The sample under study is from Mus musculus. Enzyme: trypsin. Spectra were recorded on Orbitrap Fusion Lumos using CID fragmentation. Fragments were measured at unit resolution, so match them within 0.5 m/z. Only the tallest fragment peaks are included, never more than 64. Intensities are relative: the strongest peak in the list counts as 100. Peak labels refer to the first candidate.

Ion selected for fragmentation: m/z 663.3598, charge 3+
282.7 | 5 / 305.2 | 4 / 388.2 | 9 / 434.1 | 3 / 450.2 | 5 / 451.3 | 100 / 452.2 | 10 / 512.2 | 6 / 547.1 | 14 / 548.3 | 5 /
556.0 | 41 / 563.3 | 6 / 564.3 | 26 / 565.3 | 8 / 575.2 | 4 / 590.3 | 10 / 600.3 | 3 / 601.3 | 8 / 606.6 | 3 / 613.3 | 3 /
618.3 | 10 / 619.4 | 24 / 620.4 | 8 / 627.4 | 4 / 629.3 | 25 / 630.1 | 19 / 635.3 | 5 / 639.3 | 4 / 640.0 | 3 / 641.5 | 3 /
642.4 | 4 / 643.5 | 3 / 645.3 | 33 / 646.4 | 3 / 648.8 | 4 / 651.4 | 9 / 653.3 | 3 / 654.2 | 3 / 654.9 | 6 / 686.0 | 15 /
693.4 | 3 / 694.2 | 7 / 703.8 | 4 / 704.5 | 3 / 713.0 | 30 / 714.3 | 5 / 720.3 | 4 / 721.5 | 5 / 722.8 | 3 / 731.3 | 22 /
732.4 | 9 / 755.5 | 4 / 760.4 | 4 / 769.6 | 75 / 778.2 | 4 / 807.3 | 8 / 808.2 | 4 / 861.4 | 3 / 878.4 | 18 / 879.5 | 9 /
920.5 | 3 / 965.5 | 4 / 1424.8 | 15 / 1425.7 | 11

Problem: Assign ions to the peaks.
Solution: 451.3 y1 +K(tmtpro) | 564.3 y2 +I | 282.7 y2 2+ | 693.4 y3 +E | 556.0 y8 2+ | 629.3 y9 2+ +F | 686.0 y10 2+ +L | 721.5 y11 2+ +A | 434.1 b4 | 618.3 b6 +LA | 731.3 b7 +L | 878.4 b8 +F | 965.5 b9 +S | 713.0 b14 2+ | 769.6 b15 2+ +I | 600.3 b6-H2O | 601.3 b6-NH3 | 714.3 b7-NH3 | 861.4 b8-NH3 | 639.3 b13-H2O 2+ | 703.8 b14-H2O 2+ | 760.4 b15-H2O 2+ | 590.3 a6 | 1424.8 y11-NH3 or b14 | 452.2 y1 iso1 | 565.3 y2 iso1 | 879.5 b8 iso1

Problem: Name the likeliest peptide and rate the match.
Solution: TQGFLALFSGDTGEIK(tmtpro)
Assignment confidence: 99%

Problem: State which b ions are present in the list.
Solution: b4, b6, b7, b8, b9, b14 and b15.